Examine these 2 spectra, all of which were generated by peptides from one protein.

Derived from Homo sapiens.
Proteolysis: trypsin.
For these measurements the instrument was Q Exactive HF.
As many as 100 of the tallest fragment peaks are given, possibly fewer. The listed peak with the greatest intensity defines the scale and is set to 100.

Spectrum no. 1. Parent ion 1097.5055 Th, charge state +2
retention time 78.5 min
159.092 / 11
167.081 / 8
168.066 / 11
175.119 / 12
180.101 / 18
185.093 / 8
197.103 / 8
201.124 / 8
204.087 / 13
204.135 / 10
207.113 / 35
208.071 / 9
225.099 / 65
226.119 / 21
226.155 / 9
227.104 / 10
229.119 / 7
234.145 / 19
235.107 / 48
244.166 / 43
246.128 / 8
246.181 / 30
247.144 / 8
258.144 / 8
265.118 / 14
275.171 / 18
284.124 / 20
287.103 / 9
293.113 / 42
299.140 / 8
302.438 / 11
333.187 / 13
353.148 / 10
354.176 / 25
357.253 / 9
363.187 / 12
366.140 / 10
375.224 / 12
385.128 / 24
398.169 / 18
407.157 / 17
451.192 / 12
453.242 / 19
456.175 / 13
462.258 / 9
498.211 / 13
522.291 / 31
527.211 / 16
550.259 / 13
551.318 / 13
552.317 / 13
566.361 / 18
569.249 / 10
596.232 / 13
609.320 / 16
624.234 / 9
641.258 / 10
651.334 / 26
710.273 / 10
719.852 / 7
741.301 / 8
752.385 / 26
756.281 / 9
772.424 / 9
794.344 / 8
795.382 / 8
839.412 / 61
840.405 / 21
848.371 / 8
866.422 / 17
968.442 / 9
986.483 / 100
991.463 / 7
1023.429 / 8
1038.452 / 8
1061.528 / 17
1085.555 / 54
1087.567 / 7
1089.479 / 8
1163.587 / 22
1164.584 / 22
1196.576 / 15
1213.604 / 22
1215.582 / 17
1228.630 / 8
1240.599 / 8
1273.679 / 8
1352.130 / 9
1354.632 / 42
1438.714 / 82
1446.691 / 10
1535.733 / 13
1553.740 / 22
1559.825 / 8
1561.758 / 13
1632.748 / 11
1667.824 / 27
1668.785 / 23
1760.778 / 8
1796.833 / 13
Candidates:
1. AYYENS[Formyl]PQQVFSTEFEVK, 90%
Fragment annotation:
| m/z | ion |
|---|---|
| 207.113 | a2 |
| 235.107 | b2 |
| 246.181 | y2 |
| 354.176 | int. PQQ |
| 375.224 | y3 |
| 398.169 | b3 |
| 407.157 | int. YEN |
| 453.242 | int. PQQV |
| 456.175 | int. YYE |
| 522.291 | y4 |
| 527.211 | b4 |
| 624.234 | b5-17 |
| 641.258 | b5 |
| 651.334 | y5 |
| 719.852 | y12^2 |
| 752.385 | y6 |
| 756.281 | b6 |
| 839.412 | y7 |
| 986.483 | y8 |
| 1085.555 | y9 |
| 1196.576 | y10-17 |
| 1213.604 | y10 |
| 1438.714 | y12 |
| 1535.733 | y13-18 |
| 1553.740 | y13 |
| 1796.833 | y15 |

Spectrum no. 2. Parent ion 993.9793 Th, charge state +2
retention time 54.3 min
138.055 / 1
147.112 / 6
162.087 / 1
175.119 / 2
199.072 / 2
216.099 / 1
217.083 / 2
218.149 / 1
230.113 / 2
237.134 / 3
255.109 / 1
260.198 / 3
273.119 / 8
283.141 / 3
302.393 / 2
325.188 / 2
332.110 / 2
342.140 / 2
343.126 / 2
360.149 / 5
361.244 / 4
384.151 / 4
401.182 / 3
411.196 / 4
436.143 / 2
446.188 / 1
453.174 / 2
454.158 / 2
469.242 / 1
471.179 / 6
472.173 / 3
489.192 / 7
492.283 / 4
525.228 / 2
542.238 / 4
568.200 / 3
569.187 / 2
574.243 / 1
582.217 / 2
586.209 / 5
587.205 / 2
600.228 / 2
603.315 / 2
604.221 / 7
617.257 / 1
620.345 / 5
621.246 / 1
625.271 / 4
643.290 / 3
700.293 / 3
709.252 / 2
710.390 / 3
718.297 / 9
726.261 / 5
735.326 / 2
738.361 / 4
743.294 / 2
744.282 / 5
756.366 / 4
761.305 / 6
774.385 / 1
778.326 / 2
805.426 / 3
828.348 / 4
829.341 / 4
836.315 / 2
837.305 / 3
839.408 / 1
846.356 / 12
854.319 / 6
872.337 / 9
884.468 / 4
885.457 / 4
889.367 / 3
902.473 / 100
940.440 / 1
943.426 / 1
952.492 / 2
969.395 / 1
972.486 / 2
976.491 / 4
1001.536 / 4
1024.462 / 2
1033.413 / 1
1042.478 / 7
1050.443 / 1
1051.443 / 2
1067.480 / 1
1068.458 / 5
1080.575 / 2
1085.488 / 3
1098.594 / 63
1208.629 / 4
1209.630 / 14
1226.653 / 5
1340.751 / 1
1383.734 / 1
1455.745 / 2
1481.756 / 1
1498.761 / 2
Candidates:
1. SGQSEDR[Deamidated]QPVPGQQMTLK, 90%
Fragment annotation:
| m/z | ion |
|---|---|
| 147.112 | y1 |
| 199.072 | int. SE-18 |
| 216.099 | int. QS |
| 217.083 | int. SE |
| 255.109 | b3-18 |
| 260.198 | y2 |
| 273.119 | b3 |
| 283.141 | int. PGQ |
| 325.188 | int. QPV |
| 332.110 | int. SED |
| 342.140 | b4-18 |
| 343.126 | b4-17 |
| 360.149 | b4 |
| 361.244 | y3 |
| 411.196 | int. PGQQ |
| 471.179 | b5-18 |
| 472.173 | b5-17 |
| 489.192 | b5 |
| 492.283 | y4 |
| 542.238 | int. PGQQM |
| 586.209 | b6-18 |
| 603.315 | y5-17 |
| 604.221 | b6 |
| 620.345 | y5 |
| 643.290 | int. PGQQMT |
| 743.294 | b7-18 |
| 744.282 | b7-17 |
| 761.305 | b7 |
| 805.426 | y7 |
| 872.337 | b8-17 |
| 884.468 | y8-18 |
| 885.457 | y8-17 |
| 889.367 | b8 |
| 902.473 | y8 |
| 969.395 | b9-17 |
| 1001.536 | y9 |
| 1067.480 | b10-18 |
| 1068.458 | b10-17 |
| 1080.575 | y10-18 |
| 1085.488 | b10 |
| 1098.594 | y10 |
| 1208.629 | y11-18 |
| 1209.630 | y11-17 |
| 1226.653 | y11 |
| 1383.734 | y12 |
| 1481.756 | y13-17 |
| 1498.761 | y13 |

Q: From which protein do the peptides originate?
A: Complement C3 (C3, P01024).